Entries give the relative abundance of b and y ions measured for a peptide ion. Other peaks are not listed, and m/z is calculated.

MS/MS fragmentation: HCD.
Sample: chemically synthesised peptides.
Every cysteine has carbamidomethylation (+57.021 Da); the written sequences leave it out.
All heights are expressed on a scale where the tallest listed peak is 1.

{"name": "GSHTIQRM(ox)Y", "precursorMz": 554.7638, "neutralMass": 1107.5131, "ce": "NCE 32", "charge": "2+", "mz": [182.081, 282.120, 383.167, 464.227, 482.737, 613.276, 726.360, 827.408], "intensity": [0.288, 0.587, 0.325, 0.250, 0.675, 0.475, 0.488, 1.000], "annotation": ["y1", "b3", "b4", "b8(2+)", "y7(2+)", "y4", "y5", "y6"]}

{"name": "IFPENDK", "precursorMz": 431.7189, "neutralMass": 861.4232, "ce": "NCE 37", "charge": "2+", "mz": [147.113, 261.160, 262.140, 301.643, 376.183, 505.225, 602.278, 749.346], "intensity": [0.310, 0.080, 0.280, 0.250, 0.680, 0.350, 1.000, 0.070], "annotation": ["y1", "b2", "y2", "y5(2+)", "y3", "y4", "y5", "y6"]}

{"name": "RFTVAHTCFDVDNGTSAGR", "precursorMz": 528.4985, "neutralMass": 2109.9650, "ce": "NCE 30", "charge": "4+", "mz": [175.119, 232.140, 303.178, 356.698, 390.210, 407.222, 487.237, 491.257, 548.279, 560.771, 575.330, 618.285, 662.322, 667.819, 712.389, 725.333, 782.354, 813.437], "intensity": [0.100, 0.090, 0.190, 0.080, 0.600, 0.030, 0.140, 0.200, 0.130, 0.090, 0.120, 1.000, 0.100, 0.220, 0.100, 0.420, 0.030, 0.040], "annotation": ["y1", "y2", "y3", "b6(2+)", "y4", "b7(2+)", "b8(2+)", "y5", "y6", "b9(2+)", "b5", "b10(2+)", "y7", "b11(2+)", "b6", "b12(2+)", "b13(2+)", "b7"]}

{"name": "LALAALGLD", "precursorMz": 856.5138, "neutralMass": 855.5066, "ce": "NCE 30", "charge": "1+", "mz": [185.128, 247.129, 298.213, 304.150, 369.250, 417.234, 440.287, 488.271, 553.371, 559.309, 610.392, 723.476], "intensity": [0.210, 0.080, 0.310, 0.100, 0.590, 0.160, 1.000, 0.080, 0.130, 0.040, 0.380, 0.050], "annotation": ["b2", "y2", "b3", "y3", "b4", "y4", "b5", "y5", "b6", "y6", "b7", "b8"]}

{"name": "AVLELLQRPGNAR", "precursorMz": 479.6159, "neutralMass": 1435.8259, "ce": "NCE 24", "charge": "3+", "mz": [171.113, 284.197, 335.691, 399.720, 413.239, 456.262, 512.804, 514.273, 577.325, 633.867, 683.402], "intensity": [0.130, 0.020, 0.010, 0.040, 0.020, 0.100, 0.230, 0.030, 0.330, 1.000, 0.020], "annotation": ["b2", "b3", "y6(2+)", "y7(2+)", "b4", "y8(2+)", "y9(2+)", "y5", "y10(2+)", "y11(2+)", "y12(2+)"]}

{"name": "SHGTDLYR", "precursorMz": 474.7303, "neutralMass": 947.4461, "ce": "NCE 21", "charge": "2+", "mz": [175.119, 225.098, 282.120, 338.182, 383.167, 431.214, 451.266, 498.194, 566.293, 611.278, 667.341, 724.362, 774.342], "intensity": [0.040, 0.920, 0.060, 0.010, 0.020, 0.350, 0.120, 0.090, 0.030, 0.020, 0.070, 1.000, 0.020], "annotation": ["y1", "b2", "b3", "y2", "b4", "y7(2+)", "y3", "b5", "y4", "b6", "y5", "y6", "b7"]}

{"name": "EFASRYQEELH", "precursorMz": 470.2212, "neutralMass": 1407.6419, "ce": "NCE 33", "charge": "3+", "mz": [156.077, 269.161, 277.118, 398.203, 487.738, 527.246, 531.254, 566.773, 640.307, 655.305, 754.352, 818.368, 1011.453], "intensity": [1.000, 0.230, 0.020, 0.050, 0.070, 0.080, 0.470, 0.640, 0.040, 0.100, 0.020, 0.030, 0.020], "annotation": ["y1", "y2", "b2", "y3", "y7(2+)", "y4", "y8(2+)", "y9(2+)", "y10(2+)", "y5", "b6", "y6", "b8"]}

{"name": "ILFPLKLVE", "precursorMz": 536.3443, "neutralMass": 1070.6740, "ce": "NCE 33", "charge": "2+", "mz": [148.060, 227.175, 247.129, 349.726, 360.213, 374.244, 423.260, 471.297, 488.308, 601.392, 698.445, 712.476, 825.560, 845.513, 924.628, 958.597], "intensity": [0.190, 0.940, 0.050, 0.500, 0.010, 0.040, 0.190, 0.020, 0.230, 0.140, 1.000, 0.050, 0.080, 0.550, 0.020, 0.040], "annotation": ["y1", "b2", "y2", "y6(2+)", "y3", "b3", "y7(2+)", "b4", "y4", "y5", "y6", "b6", "b7", "y7", "b8", "y8"]}